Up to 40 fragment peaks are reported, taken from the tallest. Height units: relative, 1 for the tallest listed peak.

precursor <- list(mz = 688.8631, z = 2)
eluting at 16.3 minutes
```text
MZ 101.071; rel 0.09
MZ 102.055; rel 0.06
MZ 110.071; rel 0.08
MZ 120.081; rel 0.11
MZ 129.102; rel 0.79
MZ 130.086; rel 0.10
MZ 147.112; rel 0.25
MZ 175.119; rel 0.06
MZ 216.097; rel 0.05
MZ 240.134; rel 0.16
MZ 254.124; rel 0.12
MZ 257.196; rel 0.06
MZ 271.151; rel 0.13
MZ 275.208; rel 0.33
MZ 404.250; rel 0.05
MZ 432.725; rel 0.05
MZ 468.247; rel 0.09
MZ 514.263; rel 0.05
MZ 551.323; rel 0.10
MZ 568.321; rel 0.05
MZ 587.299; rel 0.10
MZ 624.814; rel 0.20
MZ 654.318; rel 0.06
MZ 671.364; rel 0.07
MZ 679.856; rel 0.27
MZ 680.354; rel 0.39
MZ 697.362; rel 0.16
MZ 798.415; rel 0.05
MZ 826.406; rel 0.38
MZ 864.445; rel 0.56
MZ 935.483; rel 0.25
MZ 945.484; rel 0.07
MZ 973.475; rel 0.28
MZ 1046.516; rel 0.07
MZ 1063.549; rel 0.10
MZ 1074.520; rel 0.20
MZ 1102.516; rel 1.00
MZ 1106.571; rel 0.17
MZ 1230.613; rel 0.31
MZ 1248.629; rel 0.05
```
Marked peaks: [(147.112, "y1"), (275.208, "y2"), (404.250, "y3"), (551.323, "y4"), (680.354, "y5"), (1106.571, "y9"), (271.151, "b2"), (568.321, "b5"), (697.362, "b6"), (826.406, "b7"), (973.475, "b8"), (1102.516, "b9"), (1230.613, "b10"), (129.102, "y1-H2O"), (130.086, "y1-NH3"), (257.196, "y2-H2O"), (254.124, "b2-NH3"), (798.415, "a7"), (945.484, "a8"), (1074.520, "a9"), (679.856, "prec-H2O^2"), (102.055, "imm. E"), (120.081, "imm. F")]
Putative peptide: NRPSLEEFEKK [99%]
Precursor error: +1.5 ppm
Share of listed intensity explained: 72%
Bonds covered: 7 of 10
Source protein: beta-N-acetylhexosaminidase (Amuc_1032, B2UQX3)
Taxon: Akkermansia muciniphila
Neutral mass: 1375.712 Da
Residues the ladder does not order: N1-R2, P3-L5
Further peaks fit a co-eluting peptide: VSQQAPLADGTYK, charge 2, m/z 689.36; its peaks: y4 468.247, b5 514.263, y8 864.445, y9 935.483, y10 1063.549

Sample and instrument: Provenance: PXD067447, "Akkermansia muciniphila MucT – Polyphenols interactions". Derived from Akkermansia muciniphila ATCC BAA-835. The study examines how the gut bacterium Akkermansia muciniphila MucT adapts at the proteome level to dietary proanthocyanidins, with attention to iron acquisition and xenosiderophore uptake. Cultures were grown in basal medium with cranberry PACs, grape skin PACs, urolithin A or a vehicle control, in triplicate, and harvested after 12 and 21 hours. Sample conditions: strain: MucT (ATCC BAA-835); material: cells; medium: basal medium; treatment: vehicle control; time: 12 h. Enzymatic digestion was performed using trypsin. Acquisition details: instrument Orbitrap Exploris 480, fragmentation HCD.